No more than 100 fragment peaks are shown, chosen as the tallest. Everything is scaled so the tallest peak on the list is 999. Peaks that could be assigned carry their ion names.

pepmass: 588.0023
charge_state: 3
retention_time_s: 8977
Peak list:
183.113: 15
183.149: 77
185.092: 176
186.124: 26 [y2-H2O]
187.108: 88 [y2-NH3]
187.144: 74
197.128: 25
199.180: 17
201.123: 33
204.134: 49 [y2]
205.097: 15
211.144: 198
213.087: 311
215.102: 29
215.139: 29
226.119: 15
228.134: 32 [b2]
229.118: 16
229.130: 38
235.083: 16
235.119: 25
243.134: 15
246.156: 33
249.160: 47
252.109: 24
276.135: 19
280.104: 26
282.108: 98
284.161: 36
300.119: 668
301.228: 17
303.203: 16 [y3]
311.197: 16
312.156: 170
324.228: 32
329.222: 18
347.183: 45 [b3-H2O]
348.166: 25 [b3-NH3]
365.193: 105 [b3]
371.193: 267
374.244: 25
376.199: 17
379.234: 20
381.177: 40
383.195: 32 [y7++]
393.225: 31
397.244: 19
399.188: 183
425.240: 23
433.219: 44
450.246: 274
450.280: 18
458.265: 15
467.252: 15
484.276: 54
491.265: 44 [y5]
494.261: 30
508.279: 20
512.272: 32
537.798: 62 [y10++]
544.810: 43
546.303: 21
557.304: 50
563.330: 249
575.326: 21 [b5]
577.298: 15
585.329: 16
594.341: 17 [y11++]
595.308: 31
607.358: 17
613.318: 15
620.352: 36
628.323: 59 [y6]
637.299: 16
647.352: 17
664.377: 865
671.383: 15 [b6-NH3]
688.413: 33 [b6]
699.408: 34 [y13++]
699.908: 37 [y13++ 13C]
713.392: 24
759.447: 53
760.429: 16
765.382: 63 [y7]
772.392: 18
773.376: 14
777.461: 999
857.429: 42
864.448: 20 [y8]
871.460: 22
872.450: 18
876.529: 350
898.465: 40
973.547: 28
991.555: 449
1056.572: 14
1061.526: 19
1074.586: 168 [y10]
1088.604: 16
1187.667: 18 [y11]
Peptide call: LNHPLIPLVHHGMVGK (prob. 90%)
PTMs: none | Formula: C81H132N24O18S | Calculated monoisotopic mass: 1760.9872 Da | Precursor mass error: -1.2 ppm | Matched intensity: 13% | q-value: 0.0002 | Protein: Bacteriochlorophyll a protein (fmoA, Q46393) | Cleavage: one end was not made by the enzyme | Order taken from the database: L1-N2, P4-L5, P7-L8, G12-M13, G15-K16

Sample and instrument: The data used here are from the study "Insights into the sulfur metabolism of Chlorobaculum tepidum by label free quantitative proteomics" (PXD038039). The sample was obtained from Chlorobaculum tepidum TLS. Enzymatic digestion was performed using trypsin. The fragments were produced by HCD.